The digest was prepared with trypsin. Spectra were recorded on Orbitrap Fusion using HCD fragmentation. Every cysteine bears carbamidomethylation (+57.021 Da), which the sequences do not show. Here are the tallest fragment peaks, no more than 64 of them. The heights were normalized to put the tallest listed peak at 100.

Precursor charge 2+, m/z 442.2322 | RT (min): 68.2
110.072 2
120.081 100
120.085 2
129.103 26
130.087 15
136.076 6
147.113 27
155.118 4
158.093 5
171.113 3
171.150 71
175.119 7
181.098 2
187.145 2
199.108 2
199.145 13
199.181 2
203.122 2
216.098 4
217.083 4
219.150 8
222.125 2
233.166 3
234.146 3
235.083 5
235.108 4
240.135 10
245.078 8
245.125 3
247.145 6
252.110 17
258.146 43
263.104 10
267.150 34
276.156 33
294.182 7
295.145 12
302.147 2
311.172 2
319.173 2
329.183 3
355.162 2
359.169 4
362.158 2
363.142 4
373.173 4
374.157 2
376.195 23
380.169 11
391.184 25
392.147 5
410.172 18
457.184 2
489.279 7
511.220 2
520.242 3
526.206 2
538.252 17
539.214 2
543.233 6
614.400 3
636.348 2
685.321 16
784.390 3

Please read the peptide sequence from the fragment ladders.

The precursor's neutral mass is 882.450 Da, given m/z 442.2322 and charge 2+.

Reading the y ions from the C-terminus, with water plus a proton (19.018) as the start:
y1 147.113: +128.095 = K
y2 276.156: +129.043 = E
y3 391.184: +115.028 = D
y4 538.252: +147.068 = F
y5 685.321: +147.069 = F
y6 784.390: +99.069 = V
Gap from the last y ion to MH+: 99.07 = V

matched_peptide = VVFFDEK; calculated_mass = 882.449 Da.

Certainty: almost certain, 99%
Matched peaks:
147.113	y1
276.156	y2
391.184	y3
538.252	y4
685.321	y5
784.390	y6
199.145	b2
129.103	y1-H2O
130.087	y1-NH3
258.146	y2-H2O
373.173	y3-H2O
374.157	y3-NH3
520.242	y4-H2O
171.150	a2
217.083	int(DE-CO)
219.150	int(VF-CO)
235.108	int(FD-CO)
245.078	int(DE)
247.145	int(VF)
263.104	int(FD)
267.150	int(FF-CO)
295.145	int(FF)
392.147	int(FDE)
410.172	int(FFD)
539.214	int(FFDE)
120.081	F immonium